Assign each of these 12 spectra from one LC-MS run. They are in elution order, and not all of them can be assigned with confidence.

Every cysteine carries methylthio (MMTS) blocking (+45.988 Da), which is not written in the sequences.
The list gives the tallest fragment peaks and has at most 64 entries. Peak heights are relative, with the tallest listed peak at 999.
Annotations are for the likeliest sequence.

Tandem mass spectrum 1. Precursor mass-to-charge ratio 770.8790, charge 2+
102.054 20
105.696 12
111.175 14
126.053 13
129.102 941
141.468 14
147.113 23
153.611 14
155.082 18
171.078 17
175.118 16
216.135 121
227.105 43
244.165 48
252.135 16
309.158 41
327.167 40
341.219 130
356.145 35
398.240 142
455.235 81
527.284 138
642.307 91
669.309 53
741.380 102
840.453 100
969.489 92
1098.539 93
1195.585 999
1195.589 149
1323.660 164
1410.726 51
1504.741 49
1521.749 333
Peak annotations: 102.054 is a1, 129.102 is y1-H2O, 147.113 is y1, 155.082 is internal-GP, 216.135 is internal-SK, 227.105 is internal-PE, 244.165 is y2, 252.135 is internal-GPP, 327.167 is b3-H2O, 341.219 is y3, 356.145 is internal-PEE, 398.240 is y4, 527.284 is y5, 642.307 is y6, 669.309 is internal-PEEVVD, 741.380 is y7, 840.453 is y8, 969.489 is y9, 1098.539 is y10, 1195.585 is y11, 1410.726 is y13
Proposed sequence: ESKPEEVVDEGPPK isolated at M+1
Assignment confidence: confident
Runners-up: none close
Modified residues: none
Elemental formula: C66H106N16O26
Measured neutral mass: 1539.743 Da (M+1 peak)
Residues whose order the peaks leave open: S2-K3

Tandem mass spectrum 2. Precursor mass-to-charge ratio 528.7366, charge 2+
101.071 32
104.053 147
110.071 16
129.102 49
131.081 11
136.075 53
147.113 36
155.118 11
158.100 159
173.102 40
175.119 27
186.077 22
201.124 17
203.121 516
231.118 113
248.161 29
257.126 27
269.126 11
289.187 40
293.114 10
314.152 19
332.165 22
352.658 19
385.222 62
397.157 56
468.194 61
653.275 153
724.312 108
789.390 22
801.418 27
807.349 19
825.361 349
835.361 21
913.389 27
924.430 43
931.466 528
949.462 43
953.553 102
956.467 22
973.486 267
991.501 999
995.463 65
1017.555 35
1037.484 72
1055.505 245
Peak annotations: 101.071 is immonium Q, 104.053 is immonium M, 129.102 is y1-H2O, 147.113 is y1, 203.121 is a2, 231.118 is b2, 248.161 is y2, 257.126 is internal-AGQ, 314.152 is b3-H2O, 332.165 is b3, 397.157 is y3, 468.194 is y4, 653.275 is y6, 724.312 is y7, 807.349 is y8-H2O, 825.361 is y8, 924.430 is y9
Proposed sequence: MVTAGQACTK isolated at M+1
Assignment confidence: confident
Runners-up: none close
Modified residues: only the fixed ones
Elemental formula: C41H74N12O14S3
Measured neutral mass: 1055.459 Da (M+1 peak)
Residues whose order the peaks leave open: G5-Q6

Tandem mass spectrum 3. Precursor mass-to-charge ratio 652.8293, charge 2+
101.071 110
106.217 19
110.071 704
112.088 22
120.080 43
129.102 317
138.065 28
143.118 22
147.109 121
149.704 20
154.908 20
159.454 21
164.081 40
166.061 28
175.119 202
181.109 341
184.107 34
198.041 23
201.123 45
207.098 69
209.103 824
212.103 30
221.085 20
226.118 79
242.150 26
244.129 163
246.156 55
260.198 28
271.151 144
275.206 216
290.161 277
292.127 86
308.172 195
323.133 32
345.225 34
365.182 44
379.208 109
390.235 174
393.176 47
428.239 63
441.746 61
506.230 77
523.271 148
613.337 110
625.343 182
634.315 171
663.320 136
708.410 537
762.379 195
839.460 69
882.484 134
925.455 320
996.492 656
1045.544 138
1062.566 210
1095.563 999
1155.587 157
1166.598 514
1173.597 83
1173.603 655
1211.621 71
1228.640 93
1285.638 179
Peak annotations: 101.071 is immonium Q, 110.071 is immonium H, 112.088 is immonium R-NH3, 175.119 is y1, 181.109 is a2, 209.103 is b2, 242.150 is internal-AVA, 246.156 is y2, 290.161 is b3-H2O, 308.172 is b3, 379.208 is b4, 663.320 is y6, 925.455 is y8, 996.492 is y9, 1095.563 is y10, 1166.598 is y11
Proposed sequence: HAVAYVQASMAR isolated at M+1
Assignment confidence: probable
Runners-up: none close
Modified residues: none
Elemental formula: C56H90N18O16S
Measured neutral mass: 1303.644 Da (M+1 peak)
Residues whose order the peaks leave open: Y5-V6, Q7-M10

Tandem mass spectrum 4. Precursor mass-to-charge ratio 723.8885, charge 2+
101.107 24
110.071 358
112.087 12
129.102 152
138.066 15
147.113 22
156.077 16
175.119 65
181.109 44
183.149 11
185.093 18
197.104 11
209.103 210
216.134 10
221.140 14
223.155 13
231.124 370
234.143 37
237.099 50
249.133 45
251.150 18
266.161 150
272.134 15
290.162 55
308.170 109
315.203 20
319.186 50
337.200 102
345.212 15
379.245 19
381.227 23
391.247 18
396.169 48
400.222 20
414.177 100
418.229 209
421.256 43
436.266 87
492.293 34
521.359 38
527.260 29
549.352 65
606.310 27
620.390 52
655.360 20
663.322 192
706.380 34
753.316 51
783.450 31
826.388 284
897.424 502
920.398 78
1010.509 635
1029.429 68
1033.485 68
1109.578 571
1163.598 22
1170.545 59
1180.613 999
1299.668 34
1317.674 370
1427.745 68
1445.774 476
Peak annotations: 101.107 is a1, 110.071 is immonium H, 112.087 is immonium R-NH3, 175.119 is y1, 181.109 is internal-HA-CO, 209.103 is internal-HA, 249.133 is b2-NH3, 266.161 is b2, 272.134 is y2-NH3, 308.170 is internal-HAV, 319.186 is b3-H2O, 337.200 is b3, 421.256 is internal-HAVL, 436.266 is b4, 521.359 is a5, 549.352 is b5, 606.310 is y5, 620.390 is b6, 663.322 is y6, 783.450 is b7, 826.388 is y7, 897.424 is y8, 1010.509 is y9, 1109.578 is y10, 1163.598 is y11-NH3, 1180.613 is y11, 1299.668 is y12-H2O, 1317.674 is y12, 1445.774 is precursor
Proposed sequence: KHAVLAYGSMVNR isolated at M+1
Assignment confidence: confident
Runners-up: none close
Modified residues: none
Elemental formula: C63H104N20O17S
Measured neutral mass: 1445.762 Da (M+1 peak)
Residues whose order the peaks leave open: S9-N12

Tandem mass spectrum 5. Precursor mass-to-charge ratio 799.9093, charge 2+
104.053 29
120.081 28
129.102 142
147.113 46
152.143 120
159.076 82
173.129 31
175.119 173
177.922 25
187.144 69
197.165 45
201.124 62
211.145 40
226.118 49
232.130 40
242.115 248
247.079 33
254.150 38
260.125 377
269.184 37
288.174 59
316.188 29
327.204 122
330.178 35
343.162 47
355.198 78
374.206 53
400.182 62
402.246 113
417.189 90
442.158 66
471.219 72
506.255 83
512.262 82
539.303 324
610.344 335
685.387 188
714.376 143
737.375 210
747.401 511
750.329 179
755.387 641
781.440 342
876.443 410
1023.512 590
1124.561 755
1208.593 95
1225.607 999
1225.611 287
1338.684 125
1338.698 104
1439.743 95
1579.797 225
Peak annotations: 120.081 is immonium F, 159.076 is b2, 175.119 is y1, 232.130 is a3, 242.115 is b3-H2O, 260.125 is b3, 316.188 is internal-TIT, 355.198 is b4-H2O, 402.246 is y3, 512.262 is y8^2+, 539.303 is y4, 610.344 is y5, 747.401 is y6, 876.443 is y7, 1023.512 is y8, 1124.561 is y9, 1225.607 is y10, 1338.698 is y11, 1439.743 is y12
Proposed sequence: TGTITTFEHAHNLR isolated at M+1
Assignment confidence: confident
Runners-up: none close
Modified residues: none
Elemental formula: C69H108N22O22
Measured neutral mass: 1597.804 Da (M+1 peak)
Residues whose order the peaks leave open: T1-G2, N12-L13

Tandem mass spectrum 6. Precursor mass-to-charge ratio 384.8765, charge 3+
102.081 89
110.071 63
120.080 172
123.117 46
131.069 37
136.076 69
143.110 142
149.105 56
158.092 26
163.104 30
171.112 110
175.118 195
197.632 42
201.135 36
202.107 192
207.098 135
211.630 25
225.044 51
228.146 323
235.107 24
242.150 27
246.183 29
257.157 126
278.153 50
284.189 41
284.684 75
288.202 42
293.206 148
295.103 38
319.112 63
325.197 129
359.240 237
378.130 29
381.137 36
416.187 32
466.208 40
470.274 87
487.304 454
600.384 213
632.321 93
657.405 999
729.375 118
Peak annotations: 120.080 is immonium F, 136.076 is immonium Y, 158.092 is y1-NH3, 163.104 is b3^2+, 175.118 is y1, 211.630 is b4^2+, 228.146 is b2, 325.197 is b3, 632.321 is y4, 729.375 is y5
Proposed sequence: RAPPPFFYR isolated at M+2
Assignment confidence: probable
Runners-up: none close
Modified residues: none
Elemental formula: C57H79N15O11
Measured neutral mass: 1151.608 Da (M+2 peak)
Residues whose order the peaks leave open: R1-A2, F6-Y8

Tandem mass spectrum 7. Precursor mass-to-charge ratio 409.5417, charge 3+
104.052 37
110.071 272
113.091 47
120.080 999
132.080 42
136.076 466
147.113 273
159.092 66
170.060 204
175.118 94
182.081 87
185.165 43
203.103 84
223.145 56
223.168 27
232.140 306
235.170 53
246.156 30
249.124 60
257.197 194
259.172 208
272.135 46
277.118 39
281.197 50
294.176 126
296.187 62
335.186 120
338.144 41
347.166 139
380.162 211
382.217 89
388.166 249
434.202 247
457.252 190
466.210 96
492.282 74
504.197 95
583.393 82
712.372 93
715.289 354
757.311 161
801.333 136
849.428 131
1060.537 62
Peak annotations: 110.071 is immonium H, 120.080 is immonium F, 136.076 is immonium Y, 147.113 is y1, 249.124 is a2, 277.118 is b2, 294.176 is y2, 466.210 is b8^2+, 492.282 is y4, 712.372 is y6, 849.428 is y7
Proposed sequence: FEVHGYPTFK isolated at M+2
Assignment confidence: confident
Runners-up: none close
Modified residues: none
Elemental formula: C60H81N13O15
Measured neutral mass: 1225.603 Da (M+2 peak)
Residues whose order the peaks leave open: F1-E2, G5-Y6, P7-T8

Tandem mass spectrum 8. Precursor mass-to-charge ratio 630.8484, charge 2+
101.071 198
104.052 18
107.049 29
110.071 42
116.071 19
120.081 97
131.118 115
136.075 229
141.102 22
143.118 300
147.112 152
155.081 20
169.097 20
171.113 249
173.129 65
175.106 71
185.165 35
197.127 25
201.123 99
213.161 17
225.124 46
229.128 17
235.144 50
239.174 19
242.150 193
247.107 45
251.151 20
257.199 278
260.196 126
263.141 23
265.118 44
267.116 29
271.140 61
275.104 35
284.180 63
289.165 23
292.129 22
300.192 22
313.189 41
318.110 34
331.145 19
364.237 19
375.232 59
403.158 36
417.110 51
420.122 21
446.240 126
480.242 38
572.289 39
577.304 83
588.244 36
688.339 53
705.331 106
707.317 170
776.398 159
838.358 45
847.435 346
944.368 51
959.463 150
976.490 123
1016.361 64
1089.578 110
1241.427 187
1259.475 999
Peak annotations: 101.071 is immonium Q, 104.052 is immonium M, 143.118 is a2, 147.112 is y1, 171.113 is b2, 260.196 is y2, 271.140 is internal-QAA, 313.189 is internal-LQA, 318.110 is internal-MAD, 331.145 is internal-AQM, 577.304 is y5, 688.339 is y6-NH3, 776.398 is y7, 847.435 is y8
Proposed sequence: AVLQAAQMADLK isolated at M+2
Assignment confidence: probable
Runners-up: AVLQ[+0.9840]AAQMADLK isolated at M+1 (unlikely)
Modified residues: none
Elemental formula: C54H95N15O17S
Measured neutral mass: 1259.682 Da (M+2 peak)
Residues whose order the peaks leave open: A1-V2, L3-Q4, A6-Q7, M8-D10

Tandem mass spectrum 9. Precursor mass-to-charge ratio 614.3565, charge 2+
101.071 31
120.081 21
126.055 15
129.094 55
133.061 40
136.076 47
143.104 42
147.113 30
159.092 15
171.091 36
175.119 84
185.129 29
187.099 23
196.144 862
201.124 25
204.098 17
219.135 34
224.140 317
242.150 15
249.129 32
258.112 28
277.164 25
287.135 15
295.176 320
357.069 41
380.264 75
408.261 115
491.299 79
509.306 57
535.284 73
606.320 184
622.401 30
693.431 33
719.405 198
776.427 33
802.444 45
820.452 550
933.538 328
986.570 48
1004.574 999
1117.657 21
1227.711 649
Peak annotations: no ion series assigned
Proposed sequence: none found
Measured neutral mass: 1226.698 Da

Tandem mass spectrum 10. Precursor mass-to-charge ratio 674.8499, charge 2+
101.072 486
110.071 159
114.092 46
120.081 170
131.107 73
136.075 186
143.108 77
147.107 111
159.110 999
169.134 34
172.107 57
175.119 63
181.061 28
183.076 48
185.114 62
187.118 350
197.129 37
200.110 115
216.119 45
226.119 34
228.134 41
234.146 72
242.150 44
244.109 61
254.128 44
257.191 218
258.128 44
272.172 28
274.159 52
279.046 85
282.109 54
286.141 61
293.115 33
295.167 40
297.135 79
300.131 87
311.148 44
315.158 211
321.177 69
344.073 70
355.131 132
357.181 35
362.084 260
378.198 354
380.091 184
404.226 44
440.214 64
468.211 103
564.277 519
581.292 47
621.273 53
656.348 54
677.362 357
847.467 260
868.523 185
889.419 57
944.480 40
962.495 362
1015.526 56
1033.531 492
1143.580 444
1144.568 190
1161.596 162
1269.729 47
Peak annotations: 101.072 is immonium Q, 159.110 is a2, 228.134 is internal-VQ, 234.146 is y2, 244.109 is internal-WG, 286.141 is internal-DGL, 321.177 is y3, 378.198 is y4, 564.277 is y5, 677.362 is y6, 847.467 is y8, 944.480 is y9-H2O, 962.495 is y9, 1015.526 is y10-H2O, 1033.531 is y10, 1143.580 is y11-H2O, 1144.568 is y11-NH3, 1161.596 is y11
Proposed sequence: SVQADGLLWGSSK isolated at M+1
Assignment confidence: confident
Runners-up: none close
Modified residues: none
Elemental formula: C59H94N16O20
Measured neutral mass: 1347.685 Da (M+1 peak)
Residues whose order the peaks leave open: S1-V2, G6-L7, S12-K13

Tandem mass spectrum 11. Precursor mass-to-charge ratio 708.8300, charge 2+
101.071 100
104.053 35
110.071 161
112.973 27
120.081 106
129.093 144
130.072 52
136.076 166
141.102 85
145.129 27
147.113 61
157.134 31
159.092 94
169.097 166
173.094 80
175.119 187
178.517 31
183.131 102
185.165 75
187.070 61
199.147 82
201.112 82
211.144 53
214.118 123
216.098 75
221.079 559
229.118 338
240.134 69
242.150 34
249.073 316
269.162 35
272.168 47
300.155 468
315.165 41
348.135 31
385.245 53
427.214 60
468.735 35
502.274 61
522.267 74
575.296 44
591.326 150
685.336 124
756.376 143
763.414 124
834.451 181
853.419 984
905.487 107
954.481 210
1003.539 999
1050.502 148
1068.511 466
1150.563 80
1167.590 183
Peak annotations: 120.081 is immonium F, 136.076 is immonium Y, 141.102 is internal-PA-CO, 169.097 is internal-PA, 175.119 is y1, 214.118 is internal-VN, 216.098 is internal-NT, 221.079 is a2, 249.073 is b2, 315.165 is internal-VNT, 348.135 is b3, 427.214 is y7^2+, 468.735 is y8-H2O^2+, 522.267 is y4, 575.296 is y10-H2O^2+, 685.336 is y5, 756.376 is y6, 853.419 is y7, 954.481 is y8, 1050.502 is y9-H2O, 1068.511 is y9, 1150.563 is y10-NH3, 1167.590 is y10
Proposed sequence: CVVNTPAYFAER isolated at M+1
Assignment confidence: confident
Runners-up: none close
Modified residues: only the fixed ones
Elemental formula: C62H94N16O18S2
Measured neutral mass: 1415.645 Da (M+1 peak)
Residues whose order the peaks leave open: C1-V2, F9-E11

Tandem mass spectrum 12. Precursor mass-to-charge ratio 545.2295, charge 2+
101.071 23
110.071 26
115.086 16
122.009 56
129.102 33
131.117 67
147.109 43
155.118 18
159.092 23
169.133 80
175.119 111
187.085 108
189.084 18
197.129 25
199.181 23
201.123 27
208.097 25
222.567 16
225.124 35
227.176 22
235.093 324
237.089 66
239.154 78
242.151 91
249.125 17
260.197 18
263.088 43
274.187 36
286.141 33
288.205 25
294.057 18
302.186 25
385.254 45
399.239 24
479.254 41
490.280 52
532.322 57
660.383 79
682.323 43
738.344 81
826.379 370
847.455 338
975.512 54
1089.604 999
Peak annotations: 122.009 is a1, 175.119 is y1, 235.093 is a2, 263.088 is b2, 288.205 is y2, 385.254 is y3, 532.322 is y4, 738.344 is y6
Proposed sequence: CLSGCFPLR isolated at M+2
Assignment confidence: likely
Runners-up: none close
Measured neutral mass: 1088.444 Da (M+2 peak)

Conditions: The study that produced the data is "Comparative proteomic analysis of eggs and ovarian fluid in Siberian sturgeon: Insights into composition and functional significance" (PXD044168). Organism of origin: Acipenser baerii. Comparative proteomic study of eggs and ovarian fluid collected from the same five hormonally stimulated Siberian sturgeon females in the spawning season. The aim was to characterise the protein composition of both materials and identify differentially abundant proteins and their functions. Proteolytic enzyme: trypsin. Note that the instrument was Orbitrap Exploris 480.